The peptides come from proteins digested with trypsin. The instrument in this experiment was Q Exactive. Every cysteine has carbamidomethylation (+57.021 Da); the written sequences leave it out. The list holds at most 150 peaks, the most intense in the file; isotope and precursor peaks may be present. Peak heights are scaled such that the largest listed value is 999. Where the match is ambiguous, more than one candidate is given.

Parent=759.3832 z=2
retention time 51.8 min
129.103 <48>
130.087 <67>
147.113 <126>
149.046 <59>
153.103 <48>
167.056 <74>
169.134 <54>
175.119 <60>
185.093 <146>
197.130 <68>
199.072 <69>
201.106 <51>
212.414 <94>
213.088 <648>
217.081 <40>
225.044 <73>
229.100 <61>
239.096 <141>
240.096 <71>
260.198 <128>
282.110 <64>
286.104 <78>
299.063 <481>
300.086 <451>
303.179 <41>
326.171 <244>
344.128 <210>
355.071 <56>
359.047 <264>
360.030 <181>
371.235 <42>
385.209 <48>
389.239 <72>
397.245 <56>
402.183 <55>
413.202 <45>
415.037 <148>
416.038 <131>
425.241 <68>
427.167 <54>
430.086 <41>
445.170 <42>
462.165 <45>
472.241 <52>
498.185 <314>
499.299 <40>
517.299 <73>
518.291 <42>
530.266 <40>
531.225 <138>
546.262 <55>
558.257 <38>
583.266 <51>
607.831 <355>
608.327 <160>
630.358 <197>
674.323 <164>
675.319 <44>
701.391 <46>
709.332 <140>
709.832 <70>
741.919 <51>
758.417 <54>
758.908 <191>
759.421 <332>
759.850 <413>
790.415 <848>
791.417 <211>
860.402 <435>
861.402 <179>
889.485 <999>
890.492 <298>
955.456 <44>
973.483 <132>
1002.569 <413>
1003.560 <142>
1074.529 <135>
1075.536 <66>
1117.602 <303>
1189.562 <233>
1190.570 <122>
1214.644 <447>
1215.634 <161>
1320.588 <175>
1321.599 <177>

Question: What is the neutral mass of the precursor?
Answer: Subtract 1.00728 from the m/z and multiply the result by 2: 1516.752 Da.

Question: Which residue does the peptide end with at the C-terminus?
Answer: K (lysine).

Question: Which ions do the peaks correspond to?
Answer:
147.113  y1
260.198  y2
389.239  y3
517.299  y4
790.415  y6
889.485  y7
1002.569  y8
1117.602  y9
1214.644  y10
607.831  y10^2+
217.081  b2
129.103  y1-H2O
130.087  y1-NH3
371.235  y3-H2O
199.072  b2-H2O
286.104  b3-H2O
498.185  b5-H2O
326.171  int PDI
402.183  int CLQ
413.202  int SPDI
425.241  int PDIV
531.225  int CLQE
608.327  y10^2+ isotope
791.417  y6 isotope
890.492  y7 isotope

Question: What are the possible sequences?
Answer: ESSPDIVCLQEIK (confidence 99%)

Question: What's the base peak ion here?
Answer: m/z 889.485 is identified as y7, representing the last 7 residues (VCLQEIK), charge 1+.

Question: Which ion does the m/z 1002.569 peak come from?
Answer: The peak at m/z 1002.569 is assigned to y8, which represents the last 8 residues (IVCLQEIK), charge 1+.

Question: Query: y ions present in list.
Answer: y1, y2, y3, y4, y6, y7, y8, y9 and y10.

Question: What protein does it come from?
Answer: Xth-1, exodeoxyribonuclease III (xth-1, Q57DN4), residues 24 to 36.